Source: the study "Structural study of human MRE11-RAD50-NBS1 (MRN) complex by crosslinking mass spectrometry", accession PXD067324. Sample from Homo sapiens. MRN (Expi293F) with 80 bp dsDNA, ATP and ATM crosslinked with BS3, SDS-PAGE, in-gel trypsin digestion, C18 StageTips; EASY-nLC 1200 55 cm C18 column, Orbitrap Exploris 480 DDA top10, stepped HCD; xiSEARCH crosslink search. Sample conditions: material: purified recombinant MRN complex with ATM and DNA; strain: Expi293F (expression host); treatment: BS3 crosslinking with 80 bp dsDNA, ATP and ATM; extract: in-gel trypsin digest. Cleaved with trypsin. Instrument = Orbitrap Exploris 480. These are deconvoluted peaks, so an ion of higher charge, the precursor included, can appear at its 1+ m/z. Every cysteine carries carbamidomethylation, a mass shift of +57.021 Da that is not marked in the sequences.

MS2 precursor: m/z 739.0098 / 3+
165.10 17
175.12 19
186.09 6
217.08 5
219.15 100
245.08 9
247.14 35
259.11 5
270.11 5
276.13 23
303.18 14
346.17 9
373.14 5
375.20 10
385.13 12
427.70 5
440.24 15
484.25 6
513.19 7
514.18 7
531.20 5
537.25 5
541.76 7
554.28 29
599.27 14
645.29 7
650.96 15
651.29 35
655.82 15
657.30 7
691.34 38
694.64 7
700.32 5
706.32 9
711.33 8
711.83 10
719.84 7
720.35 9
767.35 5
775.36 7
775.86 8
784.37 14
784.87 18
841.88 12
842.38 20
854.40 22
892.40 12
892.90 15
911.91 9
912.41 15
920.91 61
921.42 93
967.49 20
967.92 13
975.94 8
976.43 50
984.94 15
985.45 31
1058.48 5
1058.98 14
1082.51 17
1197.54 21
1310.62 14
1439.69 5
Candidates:
- VFQGTDEQLN[Deamidated]DLYHNHQR 0.99
Mods: deamidation on N10
Intensity explained: 83%
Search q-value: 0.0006
Stretches of unproven order: none
Assigned peaks: 175.12 y1 | 303.18 y2 | 440.24 y3 | 554.28 y4 | 691.34 y5 | 346.17 y5²⁺ | 854.40 y6 | 427.70 y6²⁺ | 967.49 y7 | 484.25 y7²⁺ | 1082.51 y8 | 541.76 y8²⁺ | 1197.54 y9 | 599.27 y9²⁺ | 1310.62 y10 | 655.82 y10²⁺ | 719.84 y11²⁺ | 784.37 y12²⁺ | 841.88 y13²⁺ | 892.40 y14²⁺ | 920.91 y15²⁺ | 984.94 y16²⁺ | 1058.48 y17²⁺ | 247.14 b2 | 375.20 b3 | 537.25 y4-NH3 | 711.33 y11-NH3²⁺ | 775.36 y12-H2O²⁺ | 911.91 y15-H2O²⁺ | 912.41 y15-NH3²⁺ | 975.94 y16-H2O²⁺ | 976.43 y16-NH3²⁺ | 219.15 a2 | 186.09 internal-QG | 217.08 internal-TD | 245.08 internal-DE | 276.13 internal-FQ | 373.14 internal-DEQ | 711.83 y11-NH3²⁺ isotope | 720.35 y11²⁺ isotope | 775.86 y12-H2O²⁺ isotope | 784.87 y12²⁺ isotope | 842.38 y13²⁺ isotope | 892.90 y14²⁺ isotope | 921.42 y15²⁺ isotope | 985.45 y16²⁺ isotope